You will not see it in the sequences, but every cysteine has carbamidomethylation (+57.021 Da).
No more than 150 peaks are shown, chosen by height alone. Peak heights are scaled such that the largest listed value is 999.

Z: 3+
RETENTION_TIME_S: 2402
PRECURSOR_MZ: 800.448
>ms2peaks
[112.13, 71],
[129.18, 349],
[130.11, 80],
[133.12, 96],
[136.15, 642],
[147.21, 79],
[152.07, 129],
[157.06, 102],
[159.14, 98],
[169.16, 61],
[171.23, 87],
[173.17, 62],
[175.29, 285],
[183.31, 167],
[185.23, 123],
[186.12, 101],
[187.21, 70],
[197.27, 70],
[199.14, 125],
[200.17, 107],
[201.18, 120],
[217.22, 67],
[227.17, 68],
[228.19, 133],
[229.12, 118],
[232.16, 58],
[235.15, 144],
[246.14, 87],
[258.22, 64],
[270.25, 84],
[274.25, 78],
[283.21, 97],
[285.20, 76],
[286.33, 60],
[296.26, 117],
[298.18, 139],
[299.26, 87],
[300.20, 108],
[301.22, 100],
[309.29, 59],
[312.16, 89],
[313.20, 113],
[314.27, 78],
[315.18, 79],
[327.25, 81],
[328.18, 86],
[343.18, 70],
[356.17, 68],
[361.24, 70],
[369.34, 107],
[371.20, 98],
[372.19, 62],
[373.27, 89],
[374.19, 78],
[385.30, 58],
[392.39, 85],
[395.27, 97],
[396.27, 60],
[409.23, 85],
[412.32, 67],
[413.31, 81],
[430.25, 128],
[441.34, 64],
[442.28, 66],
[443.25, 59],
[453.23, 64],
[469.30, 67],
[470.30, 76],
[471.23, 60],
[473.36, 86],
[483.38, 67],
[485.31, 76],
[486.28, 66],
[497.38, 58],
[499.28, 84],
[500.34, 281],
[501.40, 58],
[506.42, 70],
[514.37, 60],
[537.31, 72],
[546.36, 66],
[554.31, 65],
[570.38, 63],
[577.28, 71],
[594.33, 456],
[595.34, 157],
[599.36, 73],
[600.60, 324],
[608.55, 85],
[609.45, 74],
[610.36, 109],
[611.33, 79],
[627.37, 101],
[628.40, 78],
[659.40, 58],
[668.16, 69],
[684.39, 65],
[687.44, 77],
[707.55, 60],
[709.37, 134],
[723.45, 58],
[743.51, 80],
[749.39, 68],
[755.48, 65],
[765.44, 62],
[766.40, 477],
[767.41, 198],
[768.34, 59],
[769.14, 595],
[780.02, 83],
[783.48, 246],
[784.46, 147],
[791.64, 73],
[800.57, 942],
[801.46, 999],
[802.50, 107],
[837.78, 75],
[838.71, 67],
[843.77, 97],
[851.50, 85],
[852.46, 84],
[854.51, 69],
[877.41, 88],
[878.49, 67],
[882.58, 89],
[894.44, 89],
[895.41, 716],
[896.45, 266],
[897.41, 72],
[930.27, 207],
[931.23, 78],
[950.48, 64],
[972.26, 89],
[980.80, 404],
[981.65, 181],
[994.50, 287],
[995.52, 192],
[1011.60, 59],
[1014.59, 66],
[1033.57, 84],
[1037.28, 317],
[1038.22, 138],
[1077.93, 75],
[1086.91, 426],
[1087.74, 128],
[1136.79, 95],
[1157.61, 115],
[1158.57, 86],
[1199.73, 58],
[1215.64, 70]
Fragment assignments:
- y(1) +R, 175.29
- y(3) +PT, 373.27
- y(10), 1199.73
- y(10)++, 600.60
- y(13)++ +MLD, 780.02
- y(15)++ +TQ, 894.44
- y(16)++ +A, 930.27
- y(17)++ +T, 980.80
- y(18)++ +I, 1037.28
- y(19)++ +V, 1086.91
- b(2) +KV, 228.19
- b(3) +V, 327.25
- b(14)++, 766.40
- b(6)-H2O, 594.33
- b(6)-H2O isotope, 595.34
Top candidate: KVVITATQMLDSMIKNPRPTR (very strong)
PTMs: none; Formula: C103H183N31O30S2; Monoisotopic mass: 2398.3189 Da; Cleavages seen: 10 of 20; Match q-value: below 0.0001; Protein match: Pyruvate kinase I (pykF, P0AD62); Observed mass: 2398.322 Da; Residues whose order the peaks leave open: K1-V2, T7-Q8, M9-D11, S12-I14, K15-R18, P19-T20

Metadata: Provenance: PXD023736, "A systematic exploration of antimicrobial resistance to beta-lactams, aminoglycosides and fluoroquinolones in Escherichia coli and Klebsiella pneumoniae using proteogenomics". Organism of origin: Escherichia coli. Experimental condition: material: cell pellet; medium: Mueller-Hinton II broth; time: overnight culture. Proteolysis: trypsin. Run on Orbitrap Fusion Lumos, fragmented with HCD. Low-resolution MS/MS; allow 0.5 m/z on fragment masses.